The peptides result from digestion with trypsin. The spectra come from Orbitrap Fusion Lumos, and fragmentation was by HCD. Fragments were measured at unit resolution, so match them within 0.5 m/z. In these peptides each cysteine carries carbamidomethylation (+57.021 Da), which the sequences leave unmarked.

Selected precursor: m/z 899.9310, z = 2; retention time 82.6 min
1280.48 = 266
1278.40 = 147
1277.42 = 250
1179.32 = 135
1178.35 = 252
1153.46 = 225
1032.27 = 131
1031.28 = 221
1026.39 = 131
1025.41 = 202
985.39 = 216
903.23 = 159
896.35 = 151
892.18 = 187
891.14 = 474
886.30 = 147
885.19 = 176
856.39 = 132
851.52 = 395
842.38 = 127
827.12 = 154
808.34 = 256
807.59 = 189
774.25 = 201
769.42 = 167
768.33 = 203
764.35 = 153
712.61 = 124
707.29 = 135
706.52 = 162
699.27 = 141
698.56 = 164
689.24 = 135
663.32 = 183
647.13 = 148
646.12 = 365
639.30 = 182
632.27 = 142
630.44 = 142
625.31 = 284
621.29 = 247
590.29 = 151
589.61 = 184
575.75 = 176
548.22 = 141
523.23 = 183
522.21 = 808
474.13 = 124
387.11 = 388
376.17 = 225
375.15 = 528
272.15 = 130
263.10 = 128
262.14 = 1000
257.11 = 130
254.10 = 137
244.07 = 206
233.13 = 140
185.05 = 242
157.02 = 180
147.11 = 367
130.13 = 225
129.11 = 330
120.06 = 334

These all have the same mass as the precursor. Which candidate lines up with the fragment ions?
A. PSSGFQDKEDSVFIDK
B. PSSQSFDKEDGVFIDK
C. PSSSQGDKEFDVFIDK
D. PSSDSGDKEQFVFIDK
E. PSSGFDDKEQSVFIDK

Answer: D
Tally of matched b and y ions: 17 for A, 17 for B, 17 for C, 29 for D and 18 for E.

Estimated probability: 99%
Marked peaks: y(1) = 147.11, y(2) = 262.14, y(3) = 375.15, y(4) = 522.21, y(5) = 621.29, y(6) = 768.33, y(7) = 896.35, y(8) = 1025.41, y(9) = 1153.46, y(11)(2+) = 663.32, y(13)(2+) = 764.35, y(15)(2+) = 851.52, b(2) = 185.05, b(3) = 272.15, b(4) = 387.11, b(5) = 474.13, b(7) = 646.12, b(8) = 774.25, b(9) = 903.23, b(10) = 1031.28, b(11) = 1178.35, b(12) = 1277.42, b(12)(2+) = 639.30, y(1)-H2O = 129.11, b(3)-H2O = 254.10, b(9)-H2O = 885.19, a(2) = 157.02, a(3) or y(2)-H2O = 244.07, precursor-H2O(2+) = 891.14, imm F = 120.06, y(4) M+1 = 523.23, b(7) M+1 = 647.13, y(8) M+1 = 1026.39, b(10) M+1 = 1032.27, b(11) M+1 = 1179.32, b(12) M+1 = 1278.40